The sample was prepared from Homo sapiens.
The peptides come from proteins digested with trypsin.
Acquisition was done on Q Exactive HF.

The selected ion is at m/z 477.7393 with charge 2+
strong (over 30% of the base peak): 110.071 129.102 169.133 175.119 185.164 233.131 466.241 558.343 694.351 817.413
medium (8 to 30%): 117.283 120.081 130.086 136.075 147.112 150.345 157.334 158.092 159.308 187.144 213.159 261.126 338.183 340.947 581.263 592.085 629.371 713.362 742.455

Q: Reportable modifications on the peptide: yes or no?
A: Yes. Modification(s): oxidation on M1.

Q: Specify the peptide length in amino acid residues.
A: Residue count: 7.

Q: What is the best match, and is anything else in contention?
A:
* M[Oxidation]LLDQYR	0.99

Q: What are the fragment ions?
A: 694.351 y5, 175.119 y1, 233.131 a2, 466.241 y3, 581.263 y4, 136.075 imm(Y), 338.183 y2, 158.092 y1-NH3, 261.126 b2

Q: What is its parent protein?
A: Alpha-mannosidase 2 (MAN2A1, Q16706), residues 402 to 408.

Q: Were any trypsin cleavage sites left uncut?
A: Count: 0.